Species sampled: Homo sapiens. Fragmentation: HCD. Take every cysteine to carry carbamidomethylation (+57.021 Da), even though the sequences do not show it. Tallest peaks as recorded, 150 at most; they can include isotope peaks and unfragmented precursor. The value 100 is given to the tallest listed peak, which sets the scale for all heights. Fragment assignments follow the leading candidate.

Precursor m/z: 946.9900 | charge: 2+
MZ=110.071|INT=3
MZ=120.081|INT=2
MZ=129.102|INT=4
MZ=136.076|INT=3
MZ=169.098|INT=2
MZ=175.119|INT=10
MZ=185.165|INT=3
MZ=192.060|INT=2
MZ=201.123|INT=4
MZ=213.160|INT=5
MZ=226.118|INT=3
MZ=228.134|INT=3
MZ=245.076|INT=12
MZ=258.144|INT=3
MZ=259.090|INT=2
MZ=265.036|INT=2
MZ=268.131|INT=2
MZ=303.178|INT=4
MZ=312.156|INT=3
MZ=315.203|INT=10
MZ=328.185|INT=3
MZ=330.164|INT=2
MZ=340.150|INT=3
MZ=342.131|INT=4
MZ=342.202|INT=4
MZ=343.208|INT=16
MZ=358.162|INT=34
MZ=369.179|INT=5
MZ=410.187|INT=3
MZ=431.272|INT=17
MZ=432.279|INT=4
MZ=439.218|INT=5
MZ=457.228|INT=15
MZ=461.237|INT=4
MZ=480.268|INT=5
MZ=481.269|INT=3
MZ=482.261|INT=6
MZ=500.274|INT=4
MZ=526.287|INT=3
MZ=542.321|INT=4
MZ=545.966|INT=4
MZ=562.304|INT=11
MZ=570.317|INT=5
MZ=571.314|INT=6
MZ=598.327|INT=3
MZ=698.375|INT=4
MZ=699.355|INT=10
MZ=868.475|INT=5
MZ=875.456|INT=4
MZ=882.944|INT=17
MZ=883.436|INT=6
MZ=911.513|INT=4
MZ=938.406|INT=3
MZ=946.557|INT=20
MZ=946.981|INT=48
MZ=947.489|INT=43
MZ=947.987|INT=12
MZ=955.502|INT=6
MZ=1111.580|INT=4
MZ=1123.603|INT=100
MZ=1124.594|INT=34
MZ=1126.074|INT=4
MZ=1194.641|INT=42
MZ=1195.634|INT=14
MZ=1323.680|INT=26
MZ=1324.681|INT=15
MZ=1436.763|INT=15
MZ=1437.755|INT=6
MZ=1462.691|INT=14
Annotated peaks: imm. H at 110.071; imm. F at 120.081; internal-AP at 169.098; y1 at 175.119; internal-IV-CO at 185.165; internal-IV at 213.160; b2 at 245.076; internal-SGL at 258.144; internal-DIV at 328.185; a3 at 330.164; b3-H2O at 340.150; internal-VLE at 342.202; y3 at 343.208; b3 at 358.162; internal-EAPA at 369.179; b4-H2O at 439.218; b4 at 457.228; y4 at 480.268; y4 M+1 at 481.269; a5 at 542.321; y11++ at 562.304; b5 at 570.317; y6 at 698.375; b6 at 699.355; y8 at 868.475; y9 at 955.502; y11 at 1123.603; y12 at 1194.641; y12 M+1 at 1195.634; y13 at 1323.680; y13 M+1 at 1324.681; y14 at 1436.763; y14 M+1 at 1437.755
Sequence: EDIVLEAPASGLAFHPAR, probability 90%
PTMs: none
Formula: C85H133N23O26
Intensity explained: 56%
Cleavages seen: 12 of 17
Protein: WD repeat-containing protein 55 (WDR55, Q9H6Y2)
Residues the ladder does not order: E1-D2, P8-A9, G11-L12, A13-F14, P16-A17